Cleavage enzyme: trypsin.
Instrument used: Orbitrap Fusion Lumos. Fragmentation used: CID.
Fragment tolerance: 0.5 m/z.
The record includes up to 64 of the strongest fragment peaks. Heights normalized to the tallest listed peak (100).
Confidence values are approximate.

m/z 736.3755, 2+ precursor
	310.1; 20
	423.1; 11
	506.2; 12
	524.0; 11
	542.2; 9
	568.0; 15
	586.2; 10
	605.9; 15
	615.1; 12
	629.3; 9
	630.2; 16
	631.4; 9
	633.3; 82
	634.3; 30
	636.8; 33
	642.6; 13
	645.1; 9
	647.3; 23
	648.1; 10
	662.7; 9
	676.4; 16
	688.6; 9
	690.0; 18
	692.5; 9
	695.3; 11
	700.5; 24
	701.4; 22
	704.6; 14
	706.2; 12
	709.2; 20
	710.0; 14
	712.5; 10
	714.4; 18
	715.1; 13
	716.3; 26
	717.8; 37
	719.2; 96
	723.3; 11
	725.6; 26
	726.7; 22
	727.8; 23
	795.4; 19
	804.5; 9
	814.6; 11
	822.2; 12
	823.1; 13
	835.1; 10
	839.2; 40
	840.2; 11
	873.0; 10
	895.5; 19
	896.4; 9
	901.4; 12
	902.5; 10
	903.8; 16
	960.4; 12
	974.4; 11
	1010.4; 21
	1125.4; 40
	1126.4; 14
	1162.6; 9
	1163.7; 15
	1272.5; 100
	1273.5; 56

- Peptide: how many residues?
  12 residues in total.

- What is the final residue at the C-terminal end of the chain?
  K, lysine.

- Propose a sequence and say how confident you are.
  1) AQFDDYVPLLYK	99%

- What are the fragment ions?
  y2 at 310.1, y3 at 423.1, y5 at 633.3, y7 at 895.5, y8 at 1010.4, y9 at 1125.4, y10 at 1272.5, y10++ at 636.8, b7 at 839.2, b10 at 1162.6, b7-NH3 at 822.2, y5 isotope at 634.3, b7 isotope at 840.2, y7 isotope at 896.4, y9 isotope at 1126.4, y10 isotope at 1273.5

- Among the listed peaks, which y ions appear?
  y2, y3, y5, y7, y8, y9 and y10.

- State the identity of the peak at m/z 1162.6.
  That peak, m/z 1162.6, is b10: the first 10 residues (AQFDDYVPLL), charge 1+.

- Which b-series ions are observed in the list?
  b7 and b10.

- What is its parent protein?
  Phosphatidylethanolamine-binding protein (PIBRA_LOCUS4956, A0A9P0TFY2, Pieris brassicae), residues 210 to 221; the same sequence is also encoded elsewhere (other genes: 1).